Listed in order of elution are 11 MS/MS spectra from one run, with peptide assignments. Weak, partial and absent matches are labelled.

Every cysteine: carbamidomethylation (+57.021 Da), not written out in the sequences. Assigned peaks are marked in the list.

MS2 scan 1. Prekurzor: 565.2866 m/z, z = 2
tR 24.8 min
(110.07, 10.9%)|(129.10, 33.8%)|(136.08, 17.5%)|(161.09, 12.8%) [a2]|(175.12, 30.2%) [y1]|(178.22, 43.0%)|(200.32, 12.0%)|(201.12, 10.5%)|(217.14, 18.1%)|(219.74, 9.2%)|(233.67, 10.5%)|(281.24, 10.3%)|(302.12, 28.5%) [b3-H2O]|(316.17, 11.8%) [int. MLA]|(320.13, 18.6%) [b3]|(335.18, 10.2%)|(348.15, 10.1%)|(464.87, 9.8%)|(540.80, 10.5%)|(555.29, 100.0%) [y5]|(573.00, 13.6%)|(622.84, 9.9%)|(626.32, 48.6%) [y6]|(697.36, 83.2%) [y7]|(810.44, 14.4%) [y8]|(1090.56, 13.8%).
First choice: TSMLAAPPADR
Confidence: 0.98
PTMs: none | Formula: C47H80N14O16S | Calculated mass: 1128.5597 Da | Observed mass: 1128.559 Da | Order taken from the database: T1-M3, P7-D10

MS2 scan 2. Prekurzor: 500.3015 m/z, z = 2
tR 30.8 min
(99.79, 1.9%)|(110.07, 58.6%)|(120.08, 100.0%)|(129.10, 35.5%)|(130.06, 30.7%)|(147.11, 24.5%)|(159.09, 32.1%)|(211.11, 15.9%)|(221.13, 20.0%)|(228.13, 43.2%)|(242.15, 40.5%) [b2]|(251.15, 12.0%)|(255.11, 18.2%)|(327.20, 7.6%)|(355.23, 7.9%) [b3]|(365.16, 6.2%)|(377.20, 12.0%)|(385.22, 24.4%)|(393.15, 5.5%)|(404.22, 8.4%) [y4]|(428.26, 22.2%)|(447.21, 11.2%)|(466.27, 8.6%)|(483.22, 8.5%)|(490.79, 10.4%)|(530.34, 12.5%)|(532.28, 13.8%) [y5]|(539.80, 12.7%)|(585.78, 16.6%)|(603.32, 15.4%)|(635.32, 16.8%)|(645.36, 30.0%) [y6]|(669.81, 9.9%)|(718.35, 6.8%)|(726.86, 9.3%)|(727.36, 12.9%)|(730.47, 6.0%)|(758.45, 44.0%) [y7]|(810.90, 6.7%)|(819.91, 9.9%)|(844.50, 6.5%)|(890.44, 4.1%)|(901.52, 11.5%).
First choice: LQILQAASR
Confidence: 0.80
Observed mass: 998.588 Da

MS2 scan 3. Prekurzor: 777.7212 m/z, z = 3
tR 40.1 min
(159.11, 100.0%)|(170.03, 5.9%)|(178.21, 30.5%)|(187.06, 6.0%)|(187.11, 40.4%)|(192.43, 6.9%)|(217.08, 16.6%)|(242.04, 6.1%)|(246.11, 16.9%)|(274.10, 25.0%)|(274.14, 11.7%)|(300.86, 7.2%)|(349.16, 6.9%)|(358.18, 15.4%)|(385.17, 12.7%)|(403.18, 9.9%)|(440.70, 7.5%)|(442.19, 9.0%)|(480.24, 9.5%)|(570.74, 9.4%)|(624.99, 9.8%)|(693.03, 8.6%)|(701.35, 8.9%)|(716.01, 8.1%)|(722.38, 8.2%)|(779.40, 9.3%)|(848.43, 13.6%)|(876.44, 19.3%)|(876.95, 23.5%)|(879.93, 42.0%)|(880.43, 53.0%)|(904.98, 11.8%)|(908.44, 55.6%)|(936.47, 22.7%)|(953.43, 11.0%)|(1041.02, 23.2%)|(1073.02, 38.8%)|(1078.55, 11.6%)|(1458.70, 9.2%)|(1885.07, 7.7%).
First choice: unidentified
Observed mass: 2330.142 Da

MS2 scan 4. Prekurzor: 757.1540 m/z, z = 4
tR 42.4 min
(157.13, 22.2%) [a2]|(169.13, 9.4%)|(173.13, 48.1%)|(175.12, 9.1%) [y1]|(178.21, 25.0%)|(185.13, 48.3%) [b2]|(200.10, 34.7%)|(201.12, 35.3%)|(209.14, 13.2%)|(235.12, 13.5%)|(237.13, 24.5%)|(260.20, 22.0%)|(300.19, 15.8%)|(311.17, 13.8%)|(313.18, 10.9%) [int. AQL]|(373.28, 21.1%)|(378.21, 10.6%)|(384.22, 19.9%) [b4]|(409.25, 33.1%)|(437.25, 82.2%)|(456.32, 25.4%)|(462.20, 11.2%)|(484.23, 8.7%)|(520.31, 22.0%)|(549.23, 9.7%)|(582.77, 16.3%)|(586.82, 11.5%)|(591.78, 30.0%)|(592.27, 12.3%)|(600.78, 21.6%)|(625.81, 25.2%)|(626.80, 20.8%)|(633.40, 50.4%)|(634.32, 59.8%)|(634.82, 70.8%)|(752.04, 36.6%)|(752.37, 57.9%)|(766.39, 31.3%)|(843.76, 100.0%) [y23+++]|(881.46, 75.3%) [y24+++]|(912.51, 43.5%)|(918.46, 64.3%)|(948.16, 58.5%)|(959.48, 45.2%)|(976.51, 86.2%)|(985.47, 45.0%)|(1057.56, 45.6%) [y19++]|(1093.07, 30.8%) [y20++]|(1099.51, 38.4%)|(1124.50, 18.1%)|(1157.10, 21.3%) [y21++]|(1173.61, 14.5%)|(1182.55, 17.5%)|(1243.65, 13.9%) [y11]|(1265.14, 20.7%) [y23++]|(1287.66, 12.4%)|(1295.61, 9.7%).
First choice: IAAQLSEQAGSEAERIKAQGAQQIQLMR
Confidence: 0.90
PTMs: none | Formula: C126H217N41O43S | Calculated mass: 3024.5775 Da | Observed mass: 3024.587 Da | Order taken from the database: I1-A2, A3-Q4, S6-E7, G10-K17, A18-M27

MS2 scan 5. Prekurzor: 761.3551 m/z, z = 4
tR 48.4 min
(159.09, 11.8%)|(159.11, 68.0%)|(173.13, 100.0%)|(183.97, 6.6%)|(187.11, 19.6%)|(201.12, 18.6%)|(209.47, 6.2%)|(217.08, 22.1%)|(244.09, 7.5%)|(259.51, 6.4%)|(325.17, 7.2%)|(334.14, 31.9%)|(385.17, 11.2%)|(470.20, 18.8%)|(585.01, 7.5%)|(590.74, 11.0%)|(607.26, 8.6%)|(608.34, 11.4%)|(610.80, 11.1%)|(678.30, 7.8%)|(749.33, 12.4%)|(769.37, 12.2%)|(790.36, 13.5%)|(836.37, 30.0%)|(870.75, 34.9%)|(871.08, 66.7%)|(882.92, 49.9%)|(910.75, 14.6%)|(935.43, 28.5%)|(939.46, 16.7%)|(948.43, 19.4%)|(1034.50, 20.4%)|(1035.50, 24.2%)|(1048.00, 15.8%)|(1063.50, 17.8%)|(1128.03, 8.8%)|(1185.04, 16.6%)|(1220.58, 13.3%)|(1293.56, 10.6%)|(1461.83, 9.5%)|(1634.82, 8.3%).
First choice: unassigned
Observed mass: 3041.391 Da

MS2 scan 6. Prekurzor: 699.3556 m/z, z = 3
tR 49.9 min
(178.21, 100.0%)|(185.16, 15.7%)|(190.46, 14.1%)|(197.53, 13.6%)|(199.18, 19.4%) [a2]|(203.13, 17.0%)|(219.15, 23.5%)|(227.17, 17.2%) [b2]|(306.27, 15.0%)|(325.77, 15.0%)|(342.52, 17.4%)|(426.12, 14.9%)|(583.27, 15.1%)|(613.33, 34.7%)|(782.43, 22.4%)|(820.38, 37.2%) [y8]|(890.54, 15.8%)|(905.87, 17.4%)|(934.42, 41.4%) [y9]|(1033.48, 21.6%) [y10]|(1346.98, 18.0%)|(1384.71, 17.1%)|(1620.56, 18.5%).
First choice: LIASTTVTEFVNGSDADTVR
Confidence: 0.60
Observed mass: 2095.045 Da

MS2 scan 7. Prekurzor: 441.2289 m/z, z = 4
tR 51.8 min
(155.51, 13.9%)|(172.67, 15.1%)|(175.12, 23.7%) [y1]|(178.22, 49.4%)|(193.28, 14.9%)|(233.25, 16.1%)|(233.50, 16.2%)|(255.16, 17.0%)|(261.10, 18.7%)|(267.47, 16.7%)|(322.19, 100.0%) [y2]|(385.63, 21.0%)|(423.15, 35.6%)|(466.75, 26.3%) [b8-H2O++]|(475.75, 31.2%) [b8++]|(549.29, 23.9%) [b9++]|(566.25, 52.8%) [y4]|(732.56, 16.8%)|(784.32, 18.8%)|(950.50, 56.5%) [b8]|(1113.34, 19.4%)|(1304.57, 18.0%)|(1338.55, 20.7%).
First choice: VHLRDLSEFVEDFR
Confidence: 0.90
PTMs: none | Formula: C79H120N22O24 | Calculated mass: 1760.8846 Da | Observed mass: 1760.886 Da | Order taken from the database: V1-E8, E11-D12

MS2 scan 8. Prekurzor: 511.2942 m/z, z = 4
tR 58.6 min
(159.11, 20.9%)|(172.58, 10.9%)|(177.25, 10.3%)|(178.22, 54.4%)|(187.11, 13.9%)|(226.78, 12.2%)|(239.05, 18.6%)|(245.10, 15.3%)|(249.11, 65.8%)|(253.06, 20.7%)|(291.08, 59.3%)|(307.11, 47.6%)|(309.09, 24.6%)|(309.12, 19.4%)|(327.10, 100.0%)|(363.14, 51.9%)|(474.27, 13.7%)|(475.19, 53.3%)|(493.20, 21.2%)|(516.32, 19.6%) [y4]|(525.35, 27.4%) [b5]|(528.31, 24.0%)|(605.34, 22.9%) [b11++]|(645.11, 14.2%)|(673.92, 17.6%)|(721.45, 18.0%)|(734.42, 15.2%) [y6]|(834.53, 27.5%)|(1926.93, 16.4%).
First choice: GRVVLLTFDHAVAFDLLR
Confidence: 0.60
Observed mass: 2041.148 Da

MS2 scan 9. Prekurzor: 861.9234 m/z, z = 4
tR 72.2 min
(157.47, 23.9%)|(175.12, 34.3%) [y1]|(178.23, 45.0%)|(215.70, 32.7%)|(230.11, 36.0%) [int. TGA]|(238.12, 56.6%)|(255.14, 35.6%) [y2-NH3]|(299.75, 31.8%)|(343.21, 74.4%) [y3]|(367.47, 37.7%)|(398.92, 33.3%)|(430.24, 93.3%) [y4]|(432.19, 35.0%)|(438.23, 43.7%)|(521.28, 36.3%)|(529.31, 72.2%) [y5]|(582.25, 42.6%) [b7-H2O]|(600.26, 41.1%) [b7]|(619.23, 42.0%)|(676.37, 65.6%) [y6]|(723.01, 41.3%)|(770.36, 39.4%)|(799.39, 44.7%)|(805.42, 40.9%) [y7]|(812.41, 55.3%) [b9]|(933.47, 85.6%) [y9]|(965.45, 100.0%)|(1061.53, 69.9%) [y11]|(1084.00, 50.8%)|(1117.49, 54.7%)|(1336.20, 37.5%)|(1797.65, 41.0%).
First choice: AGVDAADVLGFDLM[Oxidation]THDLAPSAVTGAAGEFVSAPR
Confidence: 0.90
PTMs: oxidation on M14 | Formula: C150H234N40O51S | Calculated mass: 3443.6667 Da | Observed mass: 3443.664 Da | Order taken from the database: A1-D7, V8-L9, G10-T24, G25-A26, A27-G28, A33-P34

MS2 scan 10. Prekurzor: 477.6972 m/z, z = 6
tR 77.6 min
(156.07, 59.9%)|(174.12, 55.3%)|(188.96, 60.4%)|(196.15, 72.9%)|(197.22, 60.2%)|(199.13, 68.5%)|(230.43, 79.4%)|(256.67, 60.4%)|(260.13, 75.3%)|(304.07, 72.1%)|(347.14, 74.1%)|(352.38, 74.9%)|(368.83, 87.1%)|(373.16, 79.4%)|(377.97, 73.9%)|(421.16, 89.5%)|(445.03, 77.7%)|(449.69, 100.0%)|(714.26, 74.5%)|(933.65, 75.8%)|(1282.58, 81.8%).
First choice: no confident match
Observed mass: 2860.140 Da

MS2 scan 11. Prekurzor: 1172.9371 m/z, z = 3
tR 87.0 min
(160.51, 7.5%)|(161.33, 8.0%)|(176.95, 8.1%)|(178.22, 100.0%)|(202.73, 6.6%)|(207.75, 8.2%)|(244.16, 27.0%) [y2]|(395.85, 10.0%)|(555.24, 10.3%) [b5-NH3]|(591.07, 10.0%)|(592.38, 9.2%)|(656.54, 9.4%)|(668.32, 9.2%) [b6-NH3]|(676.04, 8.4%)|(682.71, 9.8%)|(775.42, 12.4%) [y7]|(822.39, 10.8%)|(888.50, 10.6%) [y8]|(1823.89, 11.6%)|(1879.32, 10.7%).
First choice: QVTNELLDLFDINEQTLNTEGLQITTTIDPK
Confidence: 0.60
Observed mass: 3515.789 Da

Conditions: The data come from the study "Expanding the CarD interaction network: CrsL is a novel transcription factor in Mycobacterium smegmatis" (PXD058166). Sample organism: Mycolicibacterium smegmatis. Sample details: material: cells; genotype: ApeB-FLAG; treatment: anhydrotetracycline induction; dose: 10 ng/mL anhydrotetracycline; time: stationary phase (24 h); medium: Middlebrook 7H9 with 0.2% glycerol and 0.05% Tween 80; extract: anti-FLAG immunoprecipitation eluate. The proteins were cleaved with trypsin. Measured on Orbitrap Fusion Lumos (HCD).